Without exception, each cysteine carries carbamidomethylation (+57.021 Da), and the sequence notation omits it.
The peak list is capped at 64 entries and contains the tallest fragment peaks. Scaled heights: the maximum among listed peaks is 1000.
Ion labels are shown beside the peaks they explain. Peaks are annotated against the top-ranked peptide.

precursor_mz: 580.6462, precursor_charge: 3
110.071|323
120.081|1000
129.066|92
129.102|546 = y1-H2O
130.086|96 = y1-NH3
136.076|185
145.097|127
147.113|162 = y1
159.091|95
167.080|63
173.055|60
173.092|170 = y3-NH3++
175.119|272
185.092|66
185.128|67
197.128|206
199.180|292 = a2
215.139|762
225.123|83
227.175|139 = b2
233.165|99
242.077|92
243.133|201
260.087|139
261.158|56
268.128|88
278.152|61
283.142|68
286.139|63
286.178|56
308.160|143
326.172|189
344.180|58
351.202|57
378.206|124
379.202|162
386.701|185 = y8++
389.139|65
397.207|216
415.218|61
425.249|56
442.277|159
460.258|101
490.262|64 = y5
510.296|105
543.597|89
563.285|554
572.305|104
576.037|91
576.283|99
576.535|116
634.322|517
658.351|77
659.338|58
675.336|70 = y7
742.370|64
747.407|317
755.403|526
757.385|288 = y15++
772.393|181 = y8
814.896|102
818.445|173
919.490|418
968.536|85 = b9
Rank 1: LLAGLKQDEPGQAGSQK (very likely)
Error: -2.6 ppm
From protein: AT-rich interactive domain-containing protein 2 (ARID2, Q68CP9)
Precursor neutral mass: 1738.917 Da
Residues whose order the peaks leave open: A3-E9, G11-Q12, A13-Q16

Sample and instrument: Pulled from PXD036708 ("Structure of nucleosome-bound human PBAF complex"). Material from Homo sapiens was analysed. PBAF (expressed in Expi293F cells) mixed 1:1 with acetylated nucleosome plus ADP-BeF3, cross-linked with DSS, acetone precipitated, reduced, alkylated, trypsin digested, C18 desalted; EASY-nLC, Q Exactive DDA, pLink2 analysis. Conditions of this sample: strain: Expi293F; material: purified recombinant PBAF complex bound to acetylated nucleosome; treatment: DSS cross-linking with ADP-BeF3. Proteins were subjected to digestion with trypsin. Measured on Q Exactive (HCD).